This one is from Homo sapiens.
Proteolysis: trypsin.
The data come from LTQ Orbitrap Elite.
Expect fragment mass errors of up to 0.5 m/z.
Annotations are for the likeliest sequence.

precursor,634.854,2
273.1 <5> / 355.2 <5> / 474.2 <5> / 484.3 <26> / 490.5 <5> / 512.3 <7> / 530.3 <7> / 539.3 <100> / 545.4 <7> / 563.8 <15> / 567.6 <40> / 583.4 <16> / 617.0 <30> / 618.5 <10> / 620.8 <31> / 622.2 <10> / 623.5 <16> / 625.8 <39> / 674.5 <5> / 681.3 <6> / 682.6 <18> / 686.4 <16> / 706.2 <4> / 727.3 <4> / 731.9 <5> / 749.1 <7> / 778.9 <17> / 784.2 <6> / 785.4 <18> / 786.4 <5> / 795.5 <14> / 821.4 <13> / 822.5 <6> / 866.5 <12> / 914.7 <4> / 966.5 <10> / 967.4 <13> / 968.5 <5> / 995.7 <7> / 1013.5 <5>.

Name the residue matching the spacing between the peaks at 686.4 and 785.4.
Peak-to-peak difference 99.0; matches valine (V), residue mass 99.1.

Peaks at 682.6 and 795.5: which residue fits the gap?
Peak-to-peak difference 112.9; matches leucine or isoleucine (L/I), residue mass 113.1.

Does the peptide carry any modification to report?
Yes, it carries a heavy SILAC label on K12.

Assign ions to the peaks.
355.2 is y3, 484.3 is y4, 583.4 is y5, 682.6 is y6, 795.5 is y7, 866.5 is y8, 995.7 is y9, 563.8 is y10++, 474.2 is b5, 686.4 is b7, 785.4 is b8, 1013.5 is b10, 625.8 is parent-H2O++, 786.4 is b8 M+1

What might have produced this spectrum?
AAMEALVVEVTK[+8.0142], probability 0.99

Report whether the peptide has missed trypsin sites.
No missed sites.

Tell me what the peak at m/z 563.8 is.
m/z 563.8: y10++, the last 10 residues (MEALVVEVTK), charge 2+.

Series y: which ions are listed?
y3, y4, y5, y6, y7, y8, y9 and y10.

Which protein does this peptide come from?
ATP-dependent RNA helicase A (DHX9, Q08211), residues 1105 to 1116.